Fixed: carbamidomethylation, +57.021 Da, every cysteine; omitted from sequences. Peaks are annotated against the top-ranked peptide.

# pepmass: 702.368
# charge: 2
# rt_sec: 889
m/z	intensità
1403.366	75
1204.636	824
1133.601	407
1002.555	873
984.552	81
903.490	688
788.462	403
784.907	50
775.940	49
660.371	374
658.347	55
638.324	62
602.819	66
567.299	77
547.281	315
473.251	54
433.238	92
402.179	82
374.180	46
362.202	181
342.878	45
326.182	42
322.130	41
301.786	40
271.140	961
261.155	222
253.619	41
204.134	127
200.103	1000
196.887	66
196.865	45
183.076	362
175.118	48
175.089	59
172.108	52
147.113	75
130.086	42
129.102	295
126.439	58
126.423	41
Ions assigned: 147.11 is y(1) | 204.13 is y(2) | 261.16 is y(3) | 362.20 is y(4) | 433.24 is y(5) | 547.28 is y(6) | 660.37 is y(7) | 788.46 is y(8) | 903.49 is y(9) | 1002.56 is y(10) | 1133.60 is y(11) | 567.30 is y(11)^2 | 1204.64 is y(12) | 602.82 is y(12)^2 | 200.10 is b(2) | 271.14 is b(3) | 402.18 is b(4) | 129.10 is y(1)-H2O | 130.09 is y(1)-NH3 | 984.55 is y(10)-H2O | 183.08 is b(2)-NH3 | 172.11 is a(2)
Top candidate: AQAMVDKINATGGK
Reliability: very strong, 99%
Monoisotopic mass: 1402.7238 Da; Explained intensity: 89%; Bond coverage: 12 of 13; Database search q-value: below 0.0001; From protein: 3-oxoacyl-[acyl-carrier-protein] reductase (SMACR_08576, A0A8S8ZXY4); Taxon: Sordaria macrospora; Precursor neutral mass: 1402.721 Da; Stretches of unproven order: A1-Q2

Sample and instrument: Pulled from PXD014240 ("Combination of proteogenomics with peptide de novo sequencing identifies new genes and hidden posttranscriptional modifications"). The sample originates from Sordaria macrospora. Sample conditions: strain: R19027 (wild type); genotype: wild type; genome: PRJNA391581; material: mycelium; time: 7 days; medium: BMM liquid medium; method: trypsin digestion, pH 8. Protease for the digest: trypsin.